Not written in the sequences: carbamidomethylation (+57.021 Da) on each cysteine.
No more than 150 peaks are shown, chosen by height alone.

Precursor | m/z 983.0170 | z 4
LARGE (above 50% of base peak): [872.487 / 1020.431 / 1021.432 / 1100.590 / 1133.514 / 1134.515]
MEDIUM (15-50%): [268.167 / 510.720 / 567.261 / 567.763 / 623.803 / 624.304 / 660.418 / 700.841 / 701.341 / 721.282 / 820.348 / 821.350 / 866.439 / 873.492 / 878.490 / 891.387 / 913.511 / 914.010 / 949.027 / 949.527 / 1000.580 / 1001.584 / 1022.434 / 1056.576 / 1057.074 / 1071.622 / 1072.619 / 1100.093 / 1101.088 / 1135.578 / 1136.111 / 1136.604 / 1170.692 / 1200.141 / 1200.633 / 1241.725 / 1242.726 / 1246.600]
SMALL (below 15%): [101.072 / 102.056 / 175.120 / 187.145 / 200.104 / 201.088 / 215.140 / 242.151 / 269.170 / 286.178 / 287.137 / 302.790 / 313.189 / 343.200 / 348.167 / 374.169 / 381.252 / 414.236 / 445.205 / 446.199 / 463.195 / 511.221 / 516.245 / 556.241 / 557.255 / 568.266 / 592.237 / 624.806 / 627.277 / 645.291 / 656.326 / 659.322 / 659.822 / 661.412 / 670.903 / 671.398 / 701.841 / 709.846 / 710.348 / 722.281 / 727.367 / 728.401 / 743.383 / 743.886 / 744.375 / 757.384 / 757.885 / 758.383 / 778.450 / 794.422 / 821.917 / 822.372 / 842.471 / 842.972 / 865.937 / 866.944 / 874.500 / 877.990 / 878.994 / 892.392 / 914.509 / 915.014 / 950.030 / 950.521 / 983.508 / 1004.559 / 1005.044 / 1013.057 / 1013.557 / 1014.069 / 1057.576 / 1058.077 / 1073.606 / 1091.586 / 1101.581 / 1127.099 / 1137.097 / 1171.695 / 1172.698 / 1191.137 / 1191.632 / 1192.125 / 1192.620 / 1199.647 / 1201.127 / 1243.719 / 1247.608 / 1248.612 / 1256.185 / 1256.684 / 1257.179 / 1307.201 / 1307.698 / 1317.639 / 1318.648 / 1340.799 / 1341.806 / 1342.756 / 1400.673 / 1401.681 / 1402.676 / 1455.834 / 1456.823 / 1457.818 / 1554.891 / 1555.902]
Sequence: (pyro)-QVHDEEVAELLATLQASSQAAAEVDVAVAKPDLTSALR (0.99)
Modifications: cyclisation to pyroglutamate on the N-terminus
Mass error: +8.2 ppm
Explained intensity: 86%
Backbone bonds with an ion: 28 of 37
Neutral mass: 3928.039 Da
Residues the ladder does not order: Q1-H3, Q15-A16, P31-L37
Marked peaks:
175.120	y1
872.487	y8
1000.580	y9
1071.622	y10
1170.692	y11
1241.725	y12
1340.799	y13
670.903	y13++
1455.834	y14
1554.891	y15
842.471	y16++
877.990	y17++
913.511	y18++
949.027	y19++
1013.057	y20++
1056.576	y21++
1100.093	y22++
1199.647	y24++
1256.185	y25++
1013.557	y30+++
348.167	b3
463.195	b4
592.237	b5
721.282	b6
820.348	b7
891.387	b8
446.199	b8++
1020.431	b9
510.720	b9++
1133.514	b10
567.261	b10++
1246.600	b11
623.803	b11++
1317.639	b12
659.322	b12++
709.846	b13++
865.937	b16++
1091.586	y22-NH3++
1127.099	y23-NH3++
1191.137	y24-NH3++
1400.673	b13-H2O
700.841	b13-H2O++
757.384	b14-H2O++
187.145	internal TL-CO
200.104	internal QA
201.088	internal AE
215.140	internal TL
242.151	internal LQ
268.167	internal LAT-H2O
286.178	internal LAT
287.137	internal QAS
313.189	internal LQA
343.200	internal TLQ
374.169	internal QASS
414.236	internal ATLQ
101.072	imm. Q
102.056	imm. E
269.170	internal LAT-H2O 13C
511.221	b9++ 13C
567.763	b10++ 13C
568.266	b10++ 13C2
624.304	b11++ 13C
624.806	b11++ 13C2
659.822	b12++ 13C
671.398	y13++ 13C
701.341	b13-H2O++ 13C
701.841	b13-H2O++ 13C2
710.348	b13++ 13C
722.281	b6 13C
757.885	b14-H2O++ 13C
758.383	b14-H2O++ 13C2
821.350	b7 13C
842.972	y16++ 13C
866.439	b16++ 13C
866.944	b16++ 13C2
873.492	y8 13C
874.500	y8 13C2
878.490	y17++ 13C
878.994	y17++ 13C2
892.392	b8 13C
914.010	y18++ 13C
914.509	y18++ 13C2
915.014	y18++ 13C3
949.527	y19++ 13C
950.030	y19++ 13C2
1001.584	y9 13C
1021.432	b9 13C
1022.434	b9 13C2
1057.074	y21++ 13C
1057.576	y21++ 13C2
1058.077	y21++ 13C3
1072.619	y10 13C
1100.590	y22++ 13C
1101.088	y22++ 13C2
1101.581	y22++ 13C3
1134.515	b10 13C
1171.695	y11 13C
1172.698	y11 13C2
1191.632	y24-NH3++ 13C
1192.125	y24-NH3++ 13C2
1192.620	y24-NH3++ 13C3
1200.141	y24++ 13C
1200.633	y24++ 13C2
1201.127	y24++ 13C3
1242.726	y12 13C
1247.608	b11 13C
1248.612	b11 13C2
1256.684	y25++ 13C
1257.179	y25++ 13C2
1318.648	b12 13C
1341.806	y13 13C
1401.681	b13-H2O 13C
1402.676	b13-H2O 13C2
1555.902	y15 13C

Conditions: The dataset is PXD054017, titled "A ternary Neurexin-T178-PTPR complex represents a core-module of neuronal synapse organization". Species listed for the study: Mus musculus and Rattus norvegicus. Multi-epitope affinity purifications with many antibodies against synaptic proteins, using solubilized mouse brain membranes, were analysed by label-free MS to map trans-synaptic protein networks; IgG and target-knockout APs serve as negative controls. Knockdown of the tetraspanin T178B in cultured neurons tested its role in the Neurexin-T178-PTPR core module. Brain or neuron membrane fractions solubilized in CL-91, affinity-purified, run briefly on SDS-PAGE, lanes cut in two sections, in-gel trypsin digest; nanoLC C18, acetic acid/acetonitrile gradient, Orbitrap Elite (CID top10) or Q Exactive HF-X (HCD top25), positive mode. Digest: trypsin. Frag. method: HCD.